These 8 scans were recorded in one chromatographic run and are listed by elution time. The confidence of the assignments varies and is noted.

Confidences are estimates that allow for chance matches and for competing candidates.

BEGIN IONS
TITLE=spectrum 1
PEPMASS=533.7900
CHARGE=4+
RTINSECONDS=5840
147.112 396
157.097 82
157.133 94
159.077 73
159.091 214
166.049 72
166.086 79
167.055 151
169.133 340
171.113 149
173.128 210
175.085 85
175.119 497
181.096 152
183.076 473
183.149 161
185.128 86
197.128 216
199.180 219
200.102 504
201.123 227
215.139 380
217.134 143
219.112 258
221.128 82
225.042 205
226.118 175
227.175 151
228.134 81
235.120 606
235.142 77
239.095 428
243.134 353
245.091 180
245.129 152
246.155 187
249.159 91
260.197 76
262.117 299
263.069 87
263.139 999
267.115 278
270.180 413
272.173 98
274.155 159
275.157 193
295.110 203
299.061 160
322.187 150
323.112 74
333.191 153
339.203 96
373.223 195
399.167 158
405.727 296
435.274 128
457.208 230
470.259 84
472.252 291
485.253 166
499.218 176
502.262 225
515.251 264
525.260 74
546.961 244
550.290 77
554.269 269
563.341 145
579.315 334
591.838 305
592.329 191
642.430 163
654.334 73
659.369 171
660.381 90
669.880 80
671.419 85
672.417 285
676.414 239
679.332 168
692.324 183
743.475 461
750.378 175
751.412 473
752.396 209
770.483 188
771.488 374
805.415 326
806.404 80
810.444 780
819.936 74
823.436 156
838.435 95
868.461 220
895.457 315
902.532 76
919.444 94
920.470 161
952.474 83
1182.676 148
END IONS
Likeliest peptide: AQPVPHYGVPFKPQIPEAR via the M+1 peak 90%
Labelled peaks:
175.12 → y_1
183.08 → b_2-17
200.10 → b_2
246.16 → y_2
339.20 → int PQI
373.22 → int PFK
405.73 → y_7^2
472.25 → y_4
546.96 → y_14^3
554.27 → int PHYGV
579.32 → y_15^3
591.84 → y_10^2
669.88 → y_12^2
751.41 → y_13^2
810.44 → y_7
819.94 → y_14^2
868.46 → y_15^2
1182.68 → y_10

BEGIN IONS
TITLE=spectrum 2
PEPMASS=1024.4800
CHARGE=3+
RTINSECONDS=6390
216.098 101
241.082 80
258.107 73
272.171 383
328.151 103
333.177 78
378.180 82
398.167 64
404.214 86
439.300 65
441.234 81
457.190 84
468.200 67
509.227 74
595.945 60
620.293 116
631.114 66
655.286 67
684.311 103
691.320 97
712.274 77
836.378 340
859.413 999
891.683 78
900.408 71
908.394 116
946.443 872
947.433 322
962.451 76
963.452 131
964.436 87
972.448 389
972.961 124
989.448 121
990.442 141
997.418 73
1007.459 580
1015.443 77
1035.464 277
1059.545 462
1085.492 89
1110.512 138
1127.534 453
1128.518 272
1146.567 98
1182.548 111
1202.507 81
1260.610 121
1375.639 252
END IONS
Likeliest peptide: VEGSPTEEANLPTELQ(+0.98)DNSLSPAASEAGEK 75%; else VEGSPTEEANLPTELQDNSLSPAASEAGEK via the M+1 peak 10%; else VEGSPTEEAN(+0.98)LPTELQDNSLSPAASEAGEK 5%
Labelled peaks under the best match:
258.11 → int EAG
328.15 → int PTE
333.18 → y_3
404.21 → y_4
441.23 → int LPTE
620.29 → y_6
691.32 → y_7
859.41 → y_9
900.41 → b_9
946.44 → y_10
964.44 → y_19-17^2
972.96 → y_19^2
997.42 → b_10-17
1059.55 → y_11
1110.51 → b_11-17
1127.53 → b_11
1146.57 → y_12
1260.61 → y_13
1375.64 → y_14

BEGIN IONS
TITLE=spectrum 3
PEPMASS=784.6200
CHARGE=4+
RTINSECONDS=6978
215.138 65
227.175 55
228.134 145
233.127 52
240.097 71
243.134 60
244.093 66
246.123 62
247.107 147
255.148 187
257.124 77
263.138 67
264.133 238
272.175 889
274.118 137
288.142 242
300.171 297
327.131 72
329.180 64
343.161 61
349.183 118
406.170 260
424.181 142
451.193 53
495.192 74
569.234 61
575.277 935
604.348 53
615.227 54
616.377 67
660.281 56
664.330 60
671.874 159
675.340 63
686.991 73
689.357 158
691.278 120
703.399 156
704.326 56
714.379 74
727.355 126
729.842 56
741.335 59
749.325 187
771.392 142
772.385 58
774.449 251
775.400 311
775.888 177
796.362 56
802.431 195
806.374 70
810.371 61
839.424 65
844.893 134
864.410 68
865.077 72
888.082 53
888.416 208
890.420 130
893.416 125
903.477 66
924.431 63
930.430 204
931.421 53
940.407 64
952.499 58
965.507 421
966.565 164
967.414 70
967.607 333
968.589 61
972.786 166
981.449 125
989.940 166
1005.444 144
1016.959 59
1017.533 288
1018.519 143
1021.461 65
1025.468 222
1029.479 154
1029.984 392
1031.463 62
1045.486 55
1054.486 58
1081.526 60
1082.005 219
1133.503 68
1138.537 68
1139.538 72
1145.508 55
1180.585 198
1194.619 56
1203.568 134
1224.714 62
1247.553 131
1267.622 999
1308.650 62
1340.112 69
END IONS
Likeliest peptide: SLQQ(+0.98)SWELLATHENHLNQDDTVPESSR 85%; else SLQ(+0.98)QSWELLATHENHLNQDDTVPESSR 5%; else SLQQSWELLATHENHLNQDDTVPESSR via the M+1 peak 5%
Labelled peaks under the best match:
288.14 → y_5^2
329.18 → b_3
349.18 → y_3
575.28 → y_5
775.40 → y_7
806.37 → y_14^2
864.41 → y_22^3
888.42 → b_15^2
890.42 → y_8
893.42 → y_23^3
930.43 → y_16-18^2
981.45 → y_17-17^2
989.94 → y_17^2
1005.44 → y_9
1016.96 → y_18-17^2
1025.47 → y_18^2
1082.01 → y_19^2
1133.50 → y_10
1138.54 → y_20^2
1247.55 → y_11

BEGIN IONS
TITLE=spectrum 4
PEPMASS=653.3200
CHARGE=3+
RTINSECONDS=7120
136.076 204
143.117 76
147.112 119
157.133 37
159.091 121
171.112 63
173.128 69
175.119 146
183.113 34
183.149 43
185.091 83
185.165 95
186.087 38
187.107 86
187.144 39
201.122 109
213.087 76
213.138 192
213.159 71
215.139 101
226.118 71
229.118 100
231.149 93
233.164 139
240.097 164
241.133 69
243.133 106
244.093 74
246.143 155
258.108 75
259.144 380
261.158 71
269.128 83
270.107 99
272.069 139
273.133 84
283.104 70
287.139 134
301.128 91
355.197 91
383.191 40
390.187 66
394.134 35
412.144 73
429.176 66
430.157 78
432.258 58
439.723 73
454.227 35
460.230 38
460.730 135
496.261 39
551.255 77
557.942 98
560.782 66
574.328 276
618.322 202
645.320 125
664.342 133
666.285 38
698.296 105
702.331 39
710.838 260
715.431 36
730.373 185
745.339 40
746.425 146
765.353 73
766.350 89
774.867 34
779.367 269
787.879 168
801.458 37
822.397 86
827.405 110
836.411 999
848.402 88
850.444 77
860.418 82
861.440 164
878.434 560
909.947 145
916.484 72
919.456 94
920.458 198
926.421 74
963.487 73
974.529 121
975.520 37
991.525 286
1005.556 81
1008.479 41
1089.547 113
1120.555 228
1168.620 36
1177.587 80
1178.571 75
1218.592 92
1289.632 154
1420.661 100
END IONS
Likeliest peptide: (+42.01)-PFPDGLAEDIDKGEVSAR 99%
Labelled peaks:
175.12 → y_1
259.14 → a_2
269.13 → b_2-18
270.11 → int PDG
287.14 → b_2
383.19 → int PDGL
432.26 → y_4
454.23 → int PDGLA
557.94 → y_16^3
618.32 → y_6
645.32 → y_12^2
730.37 → y_14^2
746.43 → y_7
779.37 → y_15-17^2
787.88 → y_15^2
827.41 → y_16-18^2
836.41 → y_16^2
848.40 → b_16-17^2
861.44 → y_8
909.95 → y_17^2
974.53 → y_9
1089.55 → y_10
1218.59 → y_11
1289.63 → y_12

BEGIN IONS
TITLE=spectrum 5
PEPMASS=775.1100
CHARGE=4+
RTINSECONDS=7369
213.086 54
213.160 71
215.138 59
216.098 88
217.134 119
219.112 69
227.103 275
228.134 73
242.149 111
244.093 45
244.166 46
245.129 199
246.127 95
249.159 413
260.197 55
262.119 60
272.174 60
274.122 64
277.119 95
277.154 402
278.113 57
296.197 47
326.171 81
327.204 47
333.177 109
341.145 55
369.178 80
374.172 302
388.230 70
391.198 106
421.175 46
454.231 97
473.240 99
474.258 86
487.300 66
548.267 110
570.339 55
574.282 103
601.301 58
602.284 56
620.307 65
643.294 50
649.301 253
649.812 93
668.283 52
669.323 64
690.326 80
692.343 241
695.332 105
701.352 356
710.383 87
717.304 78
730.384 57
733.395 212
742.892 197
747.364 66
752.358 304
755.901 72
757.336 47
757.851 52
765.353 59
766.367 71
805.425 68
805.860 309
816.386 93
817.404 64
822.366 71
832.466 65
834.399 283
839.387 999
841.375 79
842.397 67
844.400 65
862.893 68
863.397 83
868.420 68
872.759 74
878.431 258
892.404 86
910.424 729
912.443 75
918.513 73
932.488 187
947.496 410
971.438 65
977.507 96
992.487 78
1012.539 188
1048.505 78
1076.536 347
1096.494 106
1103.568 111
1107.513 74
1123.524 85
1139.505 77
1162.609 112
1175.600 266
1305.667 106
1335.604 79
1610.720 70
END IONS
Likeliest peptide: LYNPENIYLSEHGGGAGNNWASGFSQGEK via the M+1 peak 85%
Labelled peaks:
216.10 → int ASG
249.16 → a_2
277.15 → b_2
333.18 → y_3
341.15 → int NPE
374.17 → b_3-17
391.20 → b_3
454.23 → int PENI
548.27 → y_5
695.33 → y_6
752.36 → y_7
822.37 → y_8-17
839.39 → y_8
892.40 → y_9-18
910.42 → y_9
1096.49 → y_10

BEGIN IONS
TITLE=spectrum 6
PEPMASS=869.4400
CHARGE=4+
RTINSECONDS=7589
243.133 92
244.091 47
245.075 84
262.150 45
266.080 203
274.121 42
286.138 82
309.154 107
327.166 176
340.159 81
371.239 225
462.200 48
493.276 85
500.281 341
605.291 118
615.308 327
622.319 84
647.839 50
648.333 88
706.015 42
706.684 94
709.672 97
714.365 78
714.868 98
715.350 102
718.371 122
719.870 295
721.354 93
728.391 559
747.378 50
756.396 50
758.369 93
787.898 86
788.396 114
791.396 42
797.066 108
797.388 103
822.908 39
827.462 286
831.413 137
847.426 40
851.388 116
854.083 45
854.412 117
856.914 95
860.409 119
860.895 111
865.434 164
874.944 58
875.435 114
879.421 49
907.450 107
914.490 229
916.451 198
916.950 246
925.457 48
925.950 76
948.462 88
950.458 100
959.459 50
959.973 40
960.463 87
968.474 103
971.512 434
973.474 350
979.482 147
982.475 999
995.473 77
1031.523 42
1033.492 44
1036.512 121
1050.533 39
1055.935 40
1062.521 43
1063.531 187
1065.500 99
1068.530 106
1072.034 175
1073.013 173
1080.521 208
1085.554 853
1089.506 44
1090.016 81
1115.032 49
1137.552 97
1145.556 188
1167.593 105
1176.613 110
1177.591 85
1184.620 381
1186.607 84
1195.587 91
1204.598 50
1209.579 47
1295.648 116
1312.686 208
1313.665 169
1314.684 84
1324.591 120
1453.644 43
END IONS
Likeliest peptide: IEIHEQEAILHNFSSTNPTQVNGSVIDEPVR via the M+1 peak 90%
Labelled peaks:
243.13 → b_2
245.08 → int DE
309.15 → int PTQ-18
327.17 → int PTQ
371.24 → y_3
493.28 → b_4
500.28 → y_4
615.31 → y_5
622.32 → b_5
647.84 → y_12-18^2
648.33 → b_11-18^2
714.37 → b_12^2
714.87 → b_12^2 isotope
721.35 → b_19^3
728.39 → y_6
747.38 → y_14-17^2
787.90 → b_13^2
788.40 → b_13^2 isotope
797.07 → b_21^3
822.91 → b_14-17^2
827.46 → y_7
831.41 → b_14^2
854.08 → b_23^3
854.41 → b_23^3 isotope
879.42 → b_7
914.49 → y_8
916.45 → b_16-18^2
916.95 → b_16-17^2
925.46 → b_16^2
925.95 → b_16^2 isotope
950.46 → b_8
971.51 → y_9
973.47 → b_17-18^2
982.48 → b_17^2
1063.53 → b_9
1068.53 → y_10-17
1072.03 → y_20-18^2
1073.01 → b_19-17^2
1085.55 → y_10
1145.56 → b_20^2
1167.59 → y_11-17
1176.61 → b_10
1184.62 → y_11
1312.69 → y_12

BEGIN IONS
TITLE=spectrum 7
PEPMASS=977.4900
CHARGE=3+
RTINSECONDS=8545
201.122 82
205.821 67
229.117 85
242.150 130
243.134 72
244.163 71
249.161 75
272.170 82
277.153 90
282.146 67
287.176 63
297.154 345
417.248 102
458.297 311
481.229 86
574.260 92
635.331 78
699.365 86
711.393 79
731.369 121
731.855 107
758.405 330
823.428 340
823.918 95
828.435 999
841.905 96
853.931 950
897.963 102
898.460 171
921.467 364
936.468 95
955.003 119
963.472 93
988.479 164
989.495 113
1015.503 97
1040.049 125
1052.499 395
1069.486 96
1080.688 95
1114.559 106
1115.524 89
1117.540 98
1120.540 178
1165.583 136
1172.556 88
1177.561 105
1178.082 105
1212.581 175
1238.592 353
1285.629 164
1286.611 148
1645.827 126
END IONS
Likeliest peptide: MGQLGLGNQTDAVPSPAQIMYN(+0.98)GQPITK 75%; else MGQLGLGNQTDAVPSPAQIMYNGQ(+0.98)PITK 10%
Positional isomers that this scan does not fully resolve.
Labelled peaks under the best match:
282.15 → int PSP
297.15 → int PAQ
458.30 → y_4
731.37 → y_13^2
758.41 → y_7
823.43 → y_15^2
921.47 → y_8
1052.50 → y_9
1115.52 → b_11
1165.58 → y_10
1285.63 → b_13
1645.83 → y_15

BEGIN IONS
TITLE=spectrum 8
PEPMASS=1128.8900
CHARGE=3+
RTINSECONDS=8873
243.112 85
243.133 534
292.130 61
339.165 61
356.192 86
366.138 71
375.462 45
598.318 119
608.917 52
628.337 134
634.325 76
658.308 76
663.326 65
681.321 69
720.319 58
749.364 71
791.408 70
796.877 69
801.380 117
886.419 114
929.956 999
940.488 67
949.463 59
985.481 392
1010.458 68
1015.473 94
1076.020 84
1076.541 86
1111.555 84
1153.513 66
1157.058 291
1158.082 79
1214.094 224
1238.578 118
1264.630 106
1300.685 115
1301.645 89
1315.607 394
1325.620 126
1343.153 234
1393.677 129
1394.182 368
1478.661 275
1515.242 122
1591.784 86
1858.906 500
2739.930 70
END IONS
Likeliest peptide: IEINQTGTTLYYQPGLLYGGSVEHDC(+57.02)SVLR via the M+1 peak 85%
Labelled peaks:
243.13 → b_2
292.13 → int YQ
356.19 → int INQ
598.32 → b_5
634.33 → y_5
658.31 → y_12^2
749.36 → y_6
886.42 → y_7
929.96 → y_17^2
940.49 → b_9-18
985.48 → y_18-17^2
1015.47 → y_8
1157.06 → y_20^2
1315.61 → y_12
1343.15 → y_24^2
1393.68 → y_25^2
1394.18 → y_25^2 isotope
1478.66 → y_13
1591.78 → y_14
1858.91 → y_17

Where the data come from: The sample comes from Homo sapiens. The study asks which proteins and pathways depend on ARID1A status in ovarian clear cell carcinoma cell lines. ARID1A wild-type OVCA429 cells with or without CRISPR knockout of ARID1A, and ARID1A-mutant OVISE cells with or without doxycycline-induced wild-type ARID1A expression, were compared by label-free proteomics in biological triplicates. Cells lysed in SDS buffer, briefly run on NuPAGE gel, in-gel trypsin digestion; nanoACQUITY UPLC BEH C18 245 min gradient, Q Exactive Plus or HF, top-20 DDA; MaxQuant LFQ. Recorded for this sample: material: cultured cells; medium: RPMI 1640 with 10% fetal calf serum. Digestion protease: trypsin. Fragmentation | HCD.